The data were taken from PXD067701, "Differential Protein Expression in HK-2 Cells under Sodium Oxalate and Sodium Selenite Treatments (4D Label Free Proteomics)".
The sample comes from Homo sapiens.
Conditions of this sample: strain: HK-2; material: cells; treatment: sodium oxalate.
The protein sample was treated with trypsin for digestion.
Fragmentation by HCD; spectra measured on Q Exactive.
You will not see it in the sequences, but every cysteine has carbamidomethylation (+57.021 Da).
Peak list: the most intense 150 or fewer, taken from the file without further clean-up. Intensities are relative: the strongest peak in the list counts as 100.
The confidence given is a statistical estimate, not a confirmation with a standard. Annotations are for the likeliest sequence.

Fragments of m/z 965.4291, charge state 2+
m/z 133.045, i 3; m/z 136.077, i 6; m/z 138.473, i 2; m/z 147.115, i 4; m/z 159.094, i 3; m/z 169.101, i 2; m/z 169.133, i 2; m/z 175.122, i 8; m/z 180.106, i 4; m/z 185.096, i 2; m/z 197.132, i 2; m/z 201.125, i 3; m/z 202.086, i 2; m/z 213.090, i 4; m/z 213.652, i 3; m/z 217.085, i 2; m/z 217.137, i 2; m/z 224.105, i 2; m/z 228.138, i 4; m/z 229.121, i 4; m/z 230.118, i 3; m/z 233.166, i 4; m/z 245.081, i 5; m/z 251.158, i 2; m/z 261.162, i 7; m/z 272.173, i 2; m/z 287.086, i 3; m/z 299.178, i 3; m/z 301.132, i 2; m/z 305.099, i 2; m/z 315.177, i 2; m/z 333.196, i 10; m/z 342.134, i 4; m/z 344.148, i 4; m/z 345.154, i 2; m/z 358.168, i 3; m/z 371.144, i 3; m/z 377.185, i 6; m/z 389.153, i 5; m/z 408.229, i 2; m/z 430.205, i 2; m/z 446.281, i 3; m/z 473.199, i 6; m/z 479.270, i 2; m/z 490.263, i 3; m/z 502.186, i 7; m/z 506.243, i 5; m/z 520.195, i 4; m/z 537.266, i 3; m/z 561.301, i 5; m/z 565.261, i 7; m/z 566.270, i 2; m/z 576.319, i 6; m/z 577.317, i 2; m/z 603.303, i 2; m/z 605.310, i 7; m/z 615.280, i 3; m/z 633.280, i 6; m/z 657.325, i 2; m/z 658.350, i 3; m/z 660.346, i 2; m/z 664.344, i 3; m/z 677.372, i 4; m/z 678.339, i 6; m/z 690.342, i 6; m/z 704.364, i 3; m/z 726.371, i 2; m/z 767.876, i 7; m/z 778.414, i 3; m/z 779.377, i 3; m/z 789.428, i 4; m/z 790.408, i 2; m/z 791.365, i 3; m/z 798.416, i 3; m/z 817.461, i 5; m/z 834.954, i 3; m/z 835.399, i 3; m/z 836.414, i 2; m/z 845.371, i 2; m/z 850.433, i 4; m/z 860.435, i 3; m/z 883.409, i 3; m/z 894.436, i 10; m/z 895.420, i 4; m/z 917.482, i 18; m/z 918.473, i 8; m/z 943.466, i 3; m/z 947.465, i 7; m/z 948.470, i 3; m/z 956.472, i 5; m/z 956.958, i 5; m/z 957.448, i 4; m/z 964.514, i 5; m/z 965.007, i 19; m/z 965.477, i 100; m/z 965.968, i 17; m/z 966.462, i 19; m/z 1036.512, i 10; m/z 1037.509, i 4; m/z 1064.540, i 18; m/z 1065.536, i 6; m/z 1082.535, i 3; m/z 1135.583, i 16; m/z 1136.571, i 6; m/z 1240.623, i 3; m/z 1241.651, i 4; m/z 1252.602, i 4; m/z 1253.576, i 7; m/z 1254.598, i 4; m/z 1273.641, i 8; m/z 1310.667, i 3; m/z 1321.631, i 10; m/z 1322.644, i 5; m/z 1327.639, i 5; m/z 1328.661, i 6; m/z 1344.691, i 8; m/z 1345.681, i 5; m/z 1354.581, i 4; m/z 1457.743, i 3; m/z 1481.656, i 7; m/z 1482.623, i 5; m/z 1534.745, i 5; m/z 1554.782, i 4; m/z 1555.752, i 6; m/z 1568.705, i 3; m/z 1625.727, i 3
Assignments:
W immonium: 159.09
y1: 175.12
b3-H2O: 287.09
y3: 377.19
y4: 490.26
y5: 561.30
y6: 690.34
y8: 860.44
y9: 917.48
y10: 1064.54
y10 iso1: 1065.54
y11: 1135.58
y12: 1321.63
y12 iso1: 1322.64
y13: 1481.66
y14: 1568.71
y15: 1625.73
Ranked matches:
#1 GSCGSCWAFGAVEAISDR (confidence 99%)
Calculated monoisotopic mass: 1928.8145 Da; Precursor error: +15.1 ppm; Backbone bonds with an ion: 13 of 17; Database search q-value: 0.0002; Protein match: Cathepsin B (CTSB, P07858); Location: 103-120; Protein's organism: Homo sapiens; Measured neutral mass: 1928.844 Da; Specificity: one end was not made by the enzyme; Residues whose order the peaks leave open: G1-C3, A11-V12, S16-D17